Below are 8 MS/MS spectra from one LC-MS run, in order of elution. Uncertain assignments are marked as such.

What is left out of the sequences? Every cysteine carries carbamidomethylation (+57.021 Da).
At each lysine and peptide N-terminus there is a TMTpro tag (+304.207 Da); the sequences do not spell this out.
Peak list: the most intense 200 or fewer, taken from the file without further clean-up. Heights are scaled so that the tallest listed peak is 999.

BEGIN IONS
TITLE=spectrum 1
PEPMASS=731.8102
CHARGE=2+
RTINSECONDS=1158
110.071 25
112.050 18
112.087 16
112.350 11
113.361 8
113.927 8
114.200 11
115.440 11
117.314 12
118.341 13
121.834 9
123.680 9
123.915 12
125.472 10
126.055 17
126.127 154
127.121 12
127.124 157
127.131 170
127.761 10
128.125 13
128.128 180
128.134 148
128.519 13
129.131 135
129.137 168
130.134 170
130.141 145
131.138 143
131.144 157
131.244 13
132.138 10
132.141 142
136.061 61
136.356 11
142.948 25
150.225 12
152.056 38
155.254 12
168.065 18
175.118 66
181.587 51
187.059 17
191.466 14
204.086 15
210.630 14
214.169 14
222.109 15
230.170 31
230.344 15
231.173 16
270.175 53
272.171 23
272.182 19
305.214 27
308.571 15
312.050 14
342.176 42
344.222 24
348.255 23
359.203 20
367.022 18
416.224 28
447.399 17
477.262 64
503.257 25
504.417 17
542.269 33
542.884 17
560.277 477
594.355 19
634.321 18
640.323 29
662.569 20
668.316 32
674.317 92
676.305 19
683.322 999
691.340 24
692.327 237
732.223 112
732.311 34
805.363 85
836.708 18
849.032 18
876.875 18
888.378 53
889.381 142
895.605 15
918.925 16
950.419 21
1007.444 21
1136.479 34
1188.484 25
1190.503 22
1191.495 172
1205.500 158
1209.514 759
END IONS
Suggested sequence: GDS(+79.97)GSDGSGPSR
Confidence: weak
Other possibilities: GDSGS(+79.97)DGSGPSR (weak)
Ions assigned for the first candidate:
m/z 175.118: y1
m/z 359.203: y3
m/z 416.224: y4
m/z 503.257: y5
m/z 560.277: y6
m/z 477.262: b2
m/z 342.176: y3-NH3
m/z 542.269: y6-H2O
m/z 888.378: y10-H3PO4
m/z 805.363: b6-H3PO4
m/z 112.087: immonium R-NH3
m/z 305.214: intact tag
m/z 126.127: reporter
m/z 127.121: reporter
m/z 127.124: reporter
m/z 127.131: reporter
m/z 128.125: reporter
m/z 128.128: reporter
m/z 128.134: reporter
m/z 129.131: reporter
m/z 129.137: reporter
m/z 130.134: reporter
m/z 130.141: reporter
m/z 131.138: reporter
m/z 131.144: reporter
m/z 132.138: reporter
m/z 132.141: reporter

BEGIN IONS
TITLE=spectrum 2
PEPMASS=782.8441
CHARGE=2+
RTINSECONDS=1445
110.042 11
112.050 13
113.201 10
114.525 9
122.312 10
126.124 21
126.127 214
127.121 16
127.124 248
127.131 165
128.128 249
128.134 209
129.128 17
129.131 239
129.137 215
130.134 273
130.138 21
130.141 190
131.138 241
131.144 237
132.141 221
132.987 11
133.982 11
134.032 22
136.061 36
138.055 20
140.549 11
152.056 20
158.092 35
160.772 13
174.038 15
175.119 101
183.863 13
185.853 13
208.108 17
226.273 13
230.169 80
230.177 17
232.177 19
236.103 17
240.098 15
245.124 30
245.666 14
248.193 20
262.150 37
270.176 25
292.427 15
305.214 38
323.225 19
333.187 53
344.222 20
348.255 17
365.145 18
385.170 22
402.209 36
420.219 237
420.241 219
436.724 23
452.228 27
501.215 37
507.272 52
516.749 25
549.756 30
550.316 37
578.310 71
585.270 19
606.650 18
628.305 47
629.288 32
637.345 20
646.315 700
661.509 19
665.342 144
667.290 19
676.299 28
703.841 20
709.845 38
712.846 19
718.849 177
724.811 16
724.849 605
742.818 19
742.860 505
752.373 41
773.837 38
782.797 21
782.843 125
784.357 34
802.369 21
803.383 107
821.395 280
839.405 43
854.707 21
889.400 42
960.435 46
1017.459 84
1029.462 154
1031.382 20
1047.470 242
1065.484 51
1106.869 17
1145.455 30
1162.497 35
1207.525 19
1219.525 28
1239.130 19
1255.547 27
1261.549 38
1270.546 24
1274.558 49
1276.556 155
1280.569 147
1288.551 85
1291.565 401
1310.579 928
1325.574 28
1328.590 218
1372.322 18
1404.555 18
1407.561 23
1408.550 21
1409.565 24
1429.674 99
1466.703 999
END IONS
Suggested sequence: DSASSS(+79.97)PESASR
Confidence: very strong
Modifications: phosphorylation on S6; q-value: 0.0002; Residues the ladder does not order: P7-E8
Ions assigned:
m/z 175.119: y1
m/z 262.150: y2
m/z 333.187: y3
m/z 420.219: y4
m/z 646.315: y6
m/z 420.241: b1
m/z 507.272: b2
m/z 578.310: b3
m/z 665.342: b4
m/z 752.373: b5
m/z 1145.455: b8
m/z 158.092: y1-NH3
m/z 245.124: y2-NH3
m/z 402.209: y4-H2O
m/z 628.305: y6-H2O
m/z 629.288: y6-NH3
m/z 802.369: y8-H3PO4
m/z 889.400: y9-H3PO4
m/z 960.435: y10-H3PO4
m/z 1047.470: y11-H3PO4
m/z 821.395: b6-H3PO4
m/z 550.316: a3
m/z 637.345: a4
m/z 773.837: p-H2O++
m/z 782.843: p++
m/z 385.170: internal-PESA
m/z 305.214: intact tag
m/z 126.124: reporter
m/z 126.127: reporter
m/z 127.121: reporter
m/z 127.124: reporter
m/z 127.131: reporter
m/z 128.128: reporter
m/z 128.134: reporter
m/z 129.128: reporter
m/z 129.131: reporter
m/z 129.137: reporter
m/z 130.134: reporter
m/z 130.138: reporter
m/z 130.141: reporter
m/z 131.138: reporter
m/z 131.144: reporter
m/z 132.141: reporter

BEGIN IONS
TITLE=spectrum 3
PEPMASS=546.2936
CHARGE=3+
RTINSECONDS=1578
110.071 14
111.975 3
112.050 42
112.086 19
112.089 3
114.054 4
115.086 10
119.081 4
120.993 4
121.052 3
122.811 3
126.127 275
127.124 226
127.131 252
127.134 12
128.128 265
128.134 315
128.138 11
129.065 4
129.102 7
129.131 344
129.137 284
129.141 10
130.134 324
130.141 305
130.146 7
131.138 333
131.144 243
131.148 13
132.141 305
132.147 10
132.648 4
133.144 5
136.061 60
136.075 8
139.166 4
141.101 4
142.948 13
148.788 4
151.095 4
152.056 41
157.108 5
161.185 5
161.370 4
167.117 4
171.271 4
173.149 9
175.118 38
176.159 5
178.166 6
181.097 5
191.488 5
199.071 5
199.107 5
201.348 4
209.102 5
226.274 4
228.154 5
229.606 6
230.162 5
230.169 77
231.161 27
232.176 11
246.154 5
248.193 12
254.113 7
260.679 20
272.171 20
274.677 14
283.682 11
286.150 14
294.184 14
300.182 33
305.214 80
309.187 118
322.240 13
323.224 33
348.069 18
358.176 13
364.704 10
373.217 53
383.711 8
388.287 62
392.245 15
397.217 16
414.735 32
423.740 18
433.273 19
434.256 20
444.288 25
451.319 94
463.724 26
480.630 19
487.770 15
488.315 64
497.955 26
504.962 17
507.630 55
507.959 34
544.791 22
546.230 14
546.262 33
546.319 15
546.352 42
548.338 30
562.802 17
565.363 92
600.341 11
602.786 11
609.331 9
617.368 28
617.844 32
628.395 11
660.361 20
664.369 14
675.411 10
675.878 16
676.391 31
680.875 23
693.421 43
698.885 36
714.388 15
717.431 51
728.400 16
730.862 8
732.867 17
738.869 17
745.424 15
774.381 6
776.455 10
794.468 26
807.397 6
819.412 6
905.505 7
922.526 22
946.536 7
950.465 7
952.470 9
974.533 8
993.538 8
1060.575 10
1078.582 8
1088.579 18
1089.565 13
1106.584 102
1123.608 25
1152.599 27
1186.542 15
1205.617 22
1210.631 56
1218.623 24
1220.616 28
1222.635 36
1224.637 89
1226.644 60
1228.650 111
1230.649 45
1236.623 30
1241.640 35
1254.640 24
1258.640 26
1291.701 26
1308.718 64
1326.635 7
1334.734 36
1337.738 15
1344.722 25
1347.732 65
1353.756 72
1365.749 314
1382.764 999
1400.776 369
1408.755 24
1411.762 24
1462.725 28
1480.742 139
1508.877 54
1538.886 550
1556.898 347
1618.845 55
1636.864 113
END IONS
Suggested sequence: RSS(+79.97)QTQNK
Confidence: moderate
Other possibilities: RS(+79.97)SQTQNK (very weak)
Ions assigned for the first candidate:
m/z 451.319: y1
m/z 565.363: y2
m/z 693.421: y3
m/z 794.468: y4
m/z 922.526: y5
m/z 231.161: b1++
m/z 274.677: b2++
m/z 358.176: b3++
m/z 1186.542: b7
m/z 675.411: y3-H2O
m/z 676.391: y3-NH3
m/z 776.455: y4-H2O
m/z 905.505: y5-NH3
m/z 1078.582: y7-H3PO4
m/z 617.368: b3-H3PO4
m/z 309.187: b3-H3PO4++
m/z 745.424: b4-H3PO4
m/z 373.217: b4-H3PO4++
m/z 423.740: b5-H3PO4++
m/z 463.724: b5-H2O++
m/z 974.533: b6-H3PO4
m/z 487.770: b6-H3PO4++
m/z 1088.579: b7-H3PO4
m/z 1636.864: p
m/z 112.086: immonium R-NH3
m/z 305.214: intact tag
m/z 126.127: reporter
m/z 127.124: reporter
m/z 127.131: reporter
m/z 127.134: reporter
m/z 128.128: reporter
m/z 128.134: reporter
m/z 128.138: reporter
m/z 129.131: reporter
m/z 129.137: reporter
m/z 129.141: reporter
m/z 130.134: reporter
m/z 130.141: reporter
m/z 130.146: reporter
m/z 131.138: reporter
m/z 131.144: reporter
m/z 131.148: reporter
m/z 132.141: reporter
m/z 132.147: reporter
m/z 133.144: reporter

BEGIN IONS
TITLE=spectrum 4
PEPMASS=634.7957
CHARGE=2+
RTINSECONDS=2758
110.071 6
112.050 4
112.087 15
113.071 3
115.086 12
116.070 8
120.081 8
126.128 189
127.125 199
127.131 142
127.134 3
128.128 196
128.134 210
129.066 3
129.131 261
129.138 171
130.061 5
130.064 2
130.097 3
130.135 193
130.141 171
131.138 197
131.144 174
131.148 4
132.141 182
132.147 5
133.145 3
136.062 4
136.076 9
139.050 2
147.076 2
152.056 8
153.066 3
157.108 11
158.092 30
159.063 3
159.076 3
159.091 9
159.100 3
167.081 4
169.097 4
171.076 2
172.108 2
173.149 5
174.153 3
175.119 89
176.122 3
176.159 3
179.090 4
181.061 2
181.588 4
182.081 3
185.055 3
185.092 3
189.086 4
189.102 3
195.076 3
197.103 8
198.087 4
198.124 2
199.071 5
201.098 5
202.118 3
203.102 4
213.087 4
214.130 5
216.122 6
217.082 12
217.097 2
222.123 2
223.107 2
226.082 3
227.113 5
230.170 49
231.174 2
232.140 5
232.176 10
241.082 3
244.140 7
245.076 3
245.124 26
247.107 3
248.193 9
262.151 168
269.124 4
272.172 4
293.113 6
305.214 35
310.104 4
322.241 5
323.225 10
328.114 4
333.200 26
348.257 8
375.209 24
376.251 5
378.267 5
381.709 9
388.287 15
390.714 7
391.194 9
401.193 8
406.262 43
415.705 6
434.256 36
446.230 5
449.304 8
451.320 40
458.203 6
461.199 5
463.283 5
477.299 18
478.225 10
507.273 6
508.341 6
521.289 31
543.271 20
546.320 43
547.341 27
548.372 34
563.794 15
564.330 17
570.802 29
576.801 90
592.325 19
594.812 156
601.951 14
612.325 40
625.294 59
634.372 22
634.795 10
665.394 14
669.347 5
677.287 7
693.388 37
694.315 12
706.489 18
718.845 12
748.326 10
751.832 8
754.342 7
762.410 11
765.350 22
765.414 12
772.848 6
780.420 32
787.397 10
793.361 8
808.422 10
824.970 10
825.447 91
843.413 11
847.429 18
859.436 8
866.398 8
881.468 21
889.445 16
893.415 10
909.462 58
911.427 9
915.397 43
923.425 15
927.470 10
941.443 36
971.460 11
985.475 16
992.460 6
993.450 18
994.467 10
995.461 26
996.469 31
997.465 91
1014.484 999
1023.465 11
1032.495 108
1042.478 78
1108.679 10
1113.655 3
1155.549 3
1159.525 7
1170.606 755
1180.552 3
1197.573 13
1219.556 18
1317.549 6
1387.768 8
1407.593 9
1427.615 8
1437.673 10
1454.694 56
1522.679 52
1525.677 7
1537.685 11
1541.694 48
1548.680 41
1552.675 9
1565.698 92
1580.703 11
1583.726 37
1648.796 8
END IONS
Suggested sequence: TAS(+79.97)FSESR
Confidence: moderate
Other possibilities: TASFS(+79.97)ESR (very weak)
Ions assigned for the first candidate:
m/z 175.119: y1
m/z 262.151: y2
m/z 391.194: y3
m/z 478.225: y4
m/z 625.294: y5
m/z 406.262: b1
m/z 477.299: b2
m/z 157.108: y1-H2O
m/z 158.092: y1-NH3
m/z 244.140: y2-H2O
m/z 245.124: y2-NH3
m/z 461.199: y4-NH3
m/z 694.315: y6-H3PO4
m/z 765.350: y7-H3PO4
m/z 546.320: b3-H3PO4
m/z 693.388: b4-H3PO4
m/z 780.420: b5-H3PO4
m/z 909.462: b6-H3PO4
m/z 378.267: a1
m/z 449.304: a2
m/z 634.795: p++
m/z 112.087: immonium R-NH3
m/z 120.081: immonium F
m/z 305.214: intact tag
m/z 126.128: reporter
m/z 127.125: reporter
m/z 127.131: reporter
m/z 127.134: reporter
m/z 128.128: reporter
m/z 128.134: reporter
m/z 129.131: reporter
m/z 129.138: reporter
m/z 130.135: reporter
m/z 130.141: reporter
m/z 131.138: reporter
m/z 131.144: reporter
m/z 131.148: reporter
m/z 132.141: reporter
m/z 132.147: reporter
m/z 133.145: reporter
m/z 176.122: y1 isotope

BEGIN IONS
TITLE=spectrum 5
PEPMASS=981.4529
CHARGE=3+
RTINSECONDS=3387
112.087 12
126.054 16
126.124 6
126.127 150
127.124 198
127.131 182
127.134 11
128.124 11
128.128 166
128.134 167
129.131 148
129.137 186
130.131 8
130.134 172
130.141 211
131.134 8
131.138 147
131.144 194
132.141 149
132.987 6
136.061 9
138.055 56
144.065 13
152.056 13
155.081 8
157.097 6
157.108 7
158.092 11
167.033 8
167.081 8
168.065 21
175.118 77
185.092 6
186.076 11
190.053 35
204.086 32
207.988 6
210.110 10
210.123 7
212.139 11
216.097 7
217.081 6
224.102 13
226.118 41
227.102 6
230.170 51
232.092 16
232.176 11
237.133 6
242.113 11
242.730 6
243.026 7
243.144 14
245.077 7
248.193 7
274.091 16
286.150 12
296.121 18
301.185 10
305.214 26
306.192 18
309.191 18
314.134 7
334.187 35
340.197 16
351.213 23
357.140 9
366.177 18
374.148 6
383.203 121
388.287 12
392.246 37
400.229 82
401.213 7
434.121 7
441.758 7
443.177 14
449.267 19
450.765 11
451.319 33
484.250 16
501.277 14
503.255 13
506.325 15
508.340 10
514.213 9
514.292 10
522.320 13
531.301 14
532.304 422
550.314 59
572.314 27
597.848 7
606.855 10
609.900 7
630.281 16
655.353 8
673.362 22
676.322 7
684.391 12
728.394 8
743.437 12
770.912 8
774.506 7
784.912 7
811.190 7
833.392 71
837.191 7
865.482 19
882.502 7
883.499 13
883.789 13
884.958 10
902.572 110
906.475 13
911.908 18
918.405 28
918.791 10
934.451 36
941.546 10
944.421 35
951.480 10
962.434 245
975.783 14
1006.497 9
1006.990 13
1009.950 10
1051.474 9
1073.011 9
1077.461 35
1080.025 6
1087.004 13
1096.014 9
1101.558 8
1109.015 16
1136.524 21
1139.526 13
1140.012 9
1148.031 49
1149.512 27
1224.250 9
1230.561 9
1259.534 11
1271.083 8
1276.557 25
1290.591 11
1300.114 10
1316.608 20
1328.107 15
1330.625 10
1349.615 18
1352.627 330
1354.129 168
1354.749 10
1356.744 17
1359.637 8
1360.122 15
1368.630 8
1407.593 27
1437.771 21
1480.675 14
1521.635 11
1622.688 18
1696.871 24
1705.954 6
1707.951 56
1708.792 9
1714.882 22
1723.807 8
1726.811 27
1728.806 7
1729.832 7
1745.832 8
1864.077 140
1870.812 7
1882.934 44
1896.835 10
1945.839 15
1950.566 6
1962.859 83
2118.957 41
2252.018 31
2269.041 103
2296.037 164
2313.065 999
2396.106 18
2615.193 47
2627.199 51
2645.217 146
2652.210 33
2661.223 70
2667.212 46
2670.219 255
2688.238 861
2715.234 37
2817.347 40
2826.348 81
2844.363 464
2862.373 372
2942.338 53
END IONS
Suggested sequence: SGT(+79.97)PPRPGSVTNMQADECTATPQR
Confidence: very strong
Modifications: phosphorylation on T3; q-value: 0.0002; Residues the ladder does not order: P7-V10, Q14-A15, P22-Q23
Ions assigned:
m/z 175.118: y1
m/z 400.229: y3
m/z 501.277: y4
m/z 572.314: y5
m/z 673.362: y6
m/z 833.392: y7
m/z 962.434: y8
m/z 1077.461: y9
m/z 1276.557: y11
m/z 1407.593: y12
m/z 1521.635: y13
m/z 1622.688: y14
m/z 1962.859: y18
m/z 2118.957: y19
m/z 2313.065: y21
m/z 392.246: b1
m/z 449.267: b2
m/z 630.281: b3
m/z 157.108: y1-H2O
m/z 158.092: y1-NH3
m/z 286.150: y2-NH3
m/z 383.203: y3-NH3
m/z 484.250: y4-NH3
m/z 655.353: y6-H2O
m/z 944.421: y8-H2O
m/z 1259.534: y11-NH3
m/z 1945.839: y18-NH3
m/z 1051.474: y19-NH3++
m/z 2296.037: y21-NH3
m/z 1148.031: y21-H2O++
m/z 2396.106: y22-H3PO4
m/z 532.304: b3-H3PO4
m/z 882.502: b6-H3PO4
m/z 441.758: b6-H3PO4++
m/z 1437.771: b12-H3PO4
m/z 784.912: b13-H3PO4++
m/z 1696.871: b14-H3PO4
m/z 1882.934: b16-H3PO4
m/z 1006.497: b17-H3PO4++
m/z 975.783: p-NH3+++
m/z 2942.338: p
m/z 155.081: internal-PG
m/z 216.097: internal-TN
m/z 217.081: internal-DE-CO
m/z 224.102: internal-PGS-H2O
m/z 226.118: internal-PQ
m/z 242.113: internal-PGS
m/z 245.077: internal-DE
m/z 351.213: internal-PPR
m/z 374.148: internal-NMQ
m/z 112.087: immonium R-NH3
m/z 305.214: intact tag
m/z 126.124: reporter
m/z 126.127: reporter
m/z 127.124: reporter
m/z 127.131: reporter
m/z 127.134: reporter
m/z 128.124: reporter
m/z 128.128: reporter
m/z 128.134: reporter
m/z 129.131: reporter
m/z 129.137: reporter
m/z 130.131: reporter
m/z 130.134: reporter
m/z 130.141: reporter
m/z 131.134: reporter
m/z 131.138: reporter
m/z 131.144: reporter
m/z 132.141: reporter
m/z 1006.990: b17-H3PO4++ isotope

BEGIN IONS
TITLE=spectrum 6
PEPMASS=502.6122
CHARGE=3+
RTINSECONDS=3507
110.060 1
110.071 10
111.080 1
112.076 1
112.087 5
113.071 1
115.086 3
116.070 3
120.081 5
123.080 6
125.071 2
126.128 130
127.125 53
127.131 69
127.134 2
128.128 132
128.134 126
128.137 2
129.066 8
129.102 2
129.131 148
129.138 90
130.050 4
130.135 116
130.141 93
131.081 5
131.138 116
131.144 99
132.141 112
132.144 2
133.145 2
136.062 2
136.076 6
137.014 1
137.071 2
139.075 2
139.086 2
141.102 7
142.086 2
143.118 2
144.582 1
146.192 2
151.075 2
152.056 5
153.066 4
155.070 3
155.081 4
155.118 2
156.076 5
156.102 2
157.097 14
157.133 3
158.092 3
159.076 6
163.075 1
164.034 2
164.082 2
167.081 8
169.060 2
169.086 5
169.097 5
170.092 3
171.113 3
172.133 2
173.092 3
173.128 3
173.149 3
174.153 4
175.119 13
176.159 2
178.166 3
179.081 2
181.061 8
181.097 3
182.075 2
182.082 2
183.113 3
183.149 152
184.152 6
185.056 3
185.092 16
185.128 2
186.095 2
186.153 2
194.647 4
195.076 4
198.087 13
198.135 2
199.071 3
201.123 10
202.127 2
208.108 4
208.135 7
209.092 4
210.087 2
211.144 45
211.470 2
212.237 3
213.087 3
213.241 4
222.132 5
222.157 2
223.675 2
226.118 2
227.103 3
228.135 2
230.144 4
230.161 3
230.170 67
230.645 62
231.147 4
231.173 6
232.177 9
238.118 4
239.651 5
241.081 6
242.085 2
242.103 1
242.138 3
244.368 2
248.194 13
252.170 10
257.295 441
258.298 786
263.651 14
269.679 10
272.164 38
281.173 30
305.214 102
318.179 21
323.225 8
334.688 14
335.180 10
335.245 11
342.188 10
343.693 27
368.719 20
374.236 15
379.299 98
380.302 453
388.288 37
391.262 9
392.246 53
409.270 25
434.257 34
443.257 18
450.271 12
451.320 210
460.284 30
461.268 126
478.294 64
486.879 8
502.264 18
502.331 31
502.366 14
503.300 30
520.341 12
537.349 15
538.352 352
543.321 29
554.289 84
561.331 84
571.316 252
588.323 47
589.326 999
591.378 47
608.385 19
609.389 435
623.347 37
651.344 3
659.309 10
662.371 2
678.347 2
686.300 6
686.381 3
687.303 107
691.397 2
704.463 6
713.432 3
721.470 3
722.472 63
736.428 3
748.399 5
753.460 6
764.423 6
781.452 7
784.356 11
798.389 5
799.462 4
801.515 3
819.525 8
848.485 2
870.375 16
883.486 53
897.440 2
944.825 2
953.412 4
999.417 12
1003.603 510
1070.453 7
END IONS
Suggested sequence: SS(+79.97)QPLASK
Confidence: very strong
Modifications: phosphorylation on S2; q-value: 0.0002; Residues the ladder does not order: S2-Q3
Ions assigned:
m/z 451.320: y1
m/z 538.352: y2
m/z 269.679: y2++
m/z 609.389: y3
m/z 722.472: y4
m/z 819.525: y5
m/z 392.246: b1
m/z 687.303: b3
m/z 784.356: b4
m/z 897.440: b5
m/z 520.341: y2-H2O
m/z 591.378: y3-H2O
m/z 704.463: y4-H2O
m/z 801.515: y5-H2O
m/z 461.268: b2-H3PO4
m/z 589.326: b3-H3PO4
m/z 686.381: b4-H3PO4
m/z 799.462: b5-H3PO4
m/z 659.309: a3
m/z 305.214: intact tag
m/z 126.128: reporter
m/z 127.125: reporter
m/z 127.131: reporter
m/z 127.134: reporter
m/z 128.128: reporter
m/z 128.134: reporter
m/z 128.137: reporter
m/z 129.131: reporter
m/z 129.138: reporter
m/z 130.135: reporter
m/z 130.141: reporter
m/z 131.138: reporter
m/z 131.144: reporter
m/z 132.141: reporter
m/z 132.144: reporter
m/z 133.145: reporter

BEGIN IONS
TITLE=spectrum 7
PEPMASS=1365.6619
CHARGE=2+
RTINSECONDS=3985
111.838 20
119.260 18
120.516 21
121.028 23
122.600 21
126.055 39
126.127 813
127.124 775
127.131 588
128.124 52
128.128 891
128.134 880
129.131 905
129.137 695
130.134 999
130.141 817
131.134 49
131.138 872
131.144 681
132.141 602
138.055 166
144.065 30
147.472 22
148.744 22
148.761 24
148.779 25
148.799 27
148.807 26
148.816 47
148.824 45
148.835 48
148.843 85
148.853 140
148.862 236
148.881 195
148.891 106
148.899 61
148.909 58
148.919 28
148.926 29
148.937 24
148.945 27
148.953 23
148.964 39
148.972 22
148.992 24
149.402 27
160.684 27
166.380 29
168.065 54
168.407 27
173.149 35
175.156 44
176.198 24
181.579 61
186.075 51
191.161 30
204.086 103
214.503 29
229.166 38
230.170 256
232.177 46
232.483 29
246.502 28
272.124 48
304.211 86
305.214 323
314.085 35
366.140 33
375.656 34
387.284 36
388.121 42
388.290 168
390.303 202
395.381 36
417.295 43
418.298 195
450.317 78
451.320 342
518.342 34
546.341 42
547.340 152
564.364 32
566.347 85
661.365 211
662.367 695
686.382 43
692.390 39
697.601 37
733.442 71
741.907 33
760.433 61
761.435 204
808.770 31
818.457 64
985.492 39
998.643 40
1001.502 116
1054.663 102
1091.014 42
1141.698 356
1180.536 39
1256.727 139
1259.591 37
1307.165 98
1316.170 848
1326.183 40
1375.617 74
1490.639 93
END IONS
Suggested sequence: IEDVGS(+79.97)DEEDDSGKDK
Confidence: very strong
Modifications: phosphorylation on S6; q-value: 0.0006; Residues the ladder does not order: S6-G13
Ions assigned:
m/z 451.320: y1
m/z 566.347: y2
m/z 998.643: y3
m/z 418.298: b1
m/z 547.340: b2
m/z 662.367: b3
m/z 761.435: b4
m/z 818.457: b5
m/z 1375.617: b10-H3PO4
m/z 1490.639: b11-H3PO4
m/z 390.303: a1
m/z 733.442: a4
m/z 272.124: internal-DVG
m/z 692.390: internal-DSGK
m/z 305.214: intact tag
m/z 126.127: reporter
m/z 127.124: reporter
m/z 127.131: reporter
m/z 128.124: reporter
m/z 128.128: reporter
m/z 128.134: reporter
m/z 129.131: reporter
m/z 129.137: reporter
m/z 130.134: reporter
m/z 130.141: reporter
m/z 131.134: reporter
m/z 131.138: reporter
m/z 131.144: reporter
m/z 132.141: reporter

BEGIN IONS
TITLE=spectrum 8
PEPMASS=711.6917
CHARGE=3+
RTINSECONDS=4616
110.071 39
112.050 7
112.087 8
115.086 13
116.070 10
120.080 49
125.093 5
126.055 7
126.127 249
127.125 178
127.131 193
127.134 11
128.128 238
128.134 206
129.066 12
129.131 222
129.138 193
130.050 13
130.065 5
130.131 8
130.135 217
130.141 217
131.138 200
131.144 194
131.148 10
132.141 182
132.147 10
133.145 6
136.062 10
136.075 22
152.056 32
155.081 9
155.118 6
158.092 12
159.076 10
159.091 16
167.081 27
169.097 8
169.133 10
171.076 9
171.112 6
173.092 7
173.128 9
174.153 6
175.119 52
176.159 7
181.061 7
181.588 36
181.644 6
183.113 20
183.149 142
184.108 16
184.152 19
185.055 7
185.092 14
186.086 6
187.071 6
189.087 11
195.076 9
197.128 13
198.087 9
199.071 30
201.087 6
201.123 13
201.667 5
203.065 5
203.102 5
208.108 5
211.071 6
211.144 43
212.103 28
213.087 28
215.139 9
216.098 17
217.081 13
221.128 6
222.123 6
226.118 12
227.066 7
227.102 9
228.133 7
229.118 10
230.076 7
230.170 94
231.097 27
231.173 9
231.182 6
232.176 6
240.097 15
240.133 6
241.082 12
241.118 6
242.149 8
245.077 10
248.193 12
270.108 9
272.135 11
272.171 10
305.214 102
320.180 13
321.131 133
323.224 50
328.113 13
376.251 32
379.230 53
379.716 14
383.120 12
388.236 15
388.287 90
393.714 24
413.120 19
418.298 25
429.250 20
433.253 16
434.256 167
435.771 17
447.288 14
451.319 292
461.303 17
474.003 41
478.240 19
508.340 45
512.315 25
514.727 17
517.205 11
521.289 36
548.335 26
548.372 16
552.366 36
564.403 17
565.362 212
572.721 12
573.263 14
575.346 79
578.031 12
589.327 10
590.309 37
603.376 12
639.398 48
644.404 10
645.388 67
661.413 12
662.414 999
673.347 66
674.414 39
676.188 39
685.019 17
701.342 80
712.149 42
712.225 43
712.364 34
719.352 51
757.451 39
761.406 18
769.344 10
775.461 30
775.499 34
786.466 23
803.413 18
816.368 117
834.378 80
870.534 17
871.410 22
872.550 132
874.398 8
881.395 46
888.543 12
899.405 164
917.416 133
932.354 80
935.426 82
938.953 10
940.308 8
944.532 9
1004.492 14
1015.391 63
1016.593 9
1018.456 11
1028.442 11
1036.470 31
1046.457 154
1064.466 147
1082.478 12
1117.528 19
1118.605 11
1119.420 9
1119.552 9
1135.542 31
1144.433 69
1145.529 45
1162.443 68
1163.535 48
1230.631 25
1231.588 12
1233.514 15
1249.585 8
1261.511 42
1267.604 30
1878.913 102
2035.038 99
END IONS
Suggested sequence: ESS(+79.97)EDTEVPLPNK
Confidence: strong
Modifications: phosphorylation on S3; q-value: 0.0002; Residues the ladder does not order: S3-D5, T6-E7
Ions assigned:
m/z 451.319: y1
m/z 565.362: y2
m/z 662.414: y3
m/z 775.499: y4
m/z 872.550: y5
m/z 434.256: b1
m/z 521.289: b2
m/z 932.354: b5
m/z 1162.443: b7
m/z 1261.511: b8
m/z 548.335: y2-NH3
m/z 644.404: y3-H2O
m/z 645.388: y3-NH3
m/z 590.309: b3-H3PO4
m/z 719.352: b4-H3PO4
m/z 834.378: b5-H3PO4
m/z 935.426: b6-H3PO4
m/z 1015.391: b6-H2O
m/z 1064.466: b7-H3PO4
m/z 1144.433: b7-H2O
m/z 1163.535: b8-H3PO4
m/z 1233.514: a8
m/z 169.133: internal-VP-CO
m/z 183.149: internal-PL-CO
m/z 184.108: internal-PN-CO
m/z 189.087: internal-DT-CO
m/z 197.128: internal-VP
m/z 199.071: internal-DT-H2O
m/z 201.123: internal-EV-CO
m/z 203.102: internal-TE-CO
m/z 211.144: internal-PL
m/z 212.103: internal-PN
m/z 213.087: internal-TE-H2O
m/z 217.081: internal-DT
m/z 227.066: internal-ED-H2O
m/z 229.118: internal-EV
m/z 231.097: internal-TE
m/z 245.077: internal-ED
m/z 305.214: intact tag
m/z 126.127: reporter
m/z 127.125: reporter
m/z 127.131: reporter
m/z 127.134: reporter
m/z 128.128: reporter
m/z 128.134: reporter
m/z 129.131: reporter
m/z 129.138: reporter
m/z 130.131: reporter
m/z 130.135: reporter
m/z 130.141: reporter
m/z 131.138: reporter
m/z 131.144: reporter
m/z 131.148: reporter
m/z 132.141: reporter
m/z 132.147: reporter
m/z 133.145: reporter
m/z 184.152: internal-PL-CO isotope

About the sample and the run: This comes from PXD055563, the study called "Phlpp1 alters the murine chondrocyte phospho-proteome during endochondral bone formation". Sample origin: Mus musculus. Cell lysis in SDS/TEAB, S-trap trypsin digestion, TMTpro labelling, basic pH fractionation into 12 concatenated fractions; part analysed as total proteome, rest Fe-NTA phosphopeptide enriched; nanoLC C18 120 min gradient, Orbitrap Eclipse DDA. Sample conditions: material: chondrocytes; extract: phosphopeptide enriched (Fe-NTA); fraction: 11. The sample was digested using trypsin.